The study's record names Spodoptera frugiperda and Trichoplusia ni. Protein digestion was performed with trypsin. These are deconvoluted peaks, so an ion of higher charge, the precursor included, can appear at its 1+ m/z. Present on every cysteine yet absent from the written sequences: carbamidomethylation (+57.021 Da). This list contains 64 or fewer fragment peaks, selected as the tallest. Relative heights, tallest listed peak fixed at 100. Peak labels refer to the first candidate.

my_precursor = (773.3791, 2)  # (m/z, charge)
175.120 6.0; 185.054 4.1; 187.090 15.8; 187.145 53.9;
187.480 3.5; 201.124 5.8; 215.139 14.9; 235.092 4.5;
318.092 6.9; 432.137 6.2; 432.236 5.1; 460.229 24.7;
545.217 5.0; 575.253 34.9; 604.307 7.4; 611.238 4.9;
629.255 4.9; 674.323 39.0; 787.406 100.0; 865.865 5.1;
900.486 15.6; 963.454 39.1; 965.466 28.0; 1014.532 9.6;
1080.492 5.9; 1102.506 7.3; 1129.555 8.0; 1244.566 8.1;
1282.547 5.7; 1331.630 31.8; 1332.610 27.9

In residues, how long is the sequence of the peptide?
Length: 14 residues.

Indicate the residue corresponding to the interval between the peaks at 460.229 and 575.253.
Observed 115.024, residue mass 115.027, matched to aspartate (D).

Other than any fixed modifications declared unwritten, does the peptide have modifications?
No, there is none to report.

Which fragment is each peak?
y1 +R (175.120), y4 +NNG (460.229), y5 +D (575.253), y6 +V (674.323), y7 +L (787.406), y8 +I (900.486), y9 +N (1014.532), y10 +D (1129.555), y11 +D (1244.566), y12 +S (1331.630), b2 +TL (215.139), a2 (187.145), internal LS (201.124), internal SDD (318.092), internal SDDN (432.137)

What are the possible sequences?
TLSDDNILVDNNGR - very high, 99%

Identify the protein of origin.
TBC domain-containing protein kinase-like protein (LOC113507454, A0A7E5X112, Trichoplusia ni), residues 115 to 128 (not unique: other genes encoding it, 1).

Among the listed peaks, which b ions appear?
b2.

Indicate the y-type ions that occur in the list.
y1, y4, y5, y6, y7, y8, y9, y10, y11 and y12.

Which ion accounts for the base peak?
The ion at m/z 787.406 is y7, corresponding to the last 7 residues (LVDNNGR), charge 1+.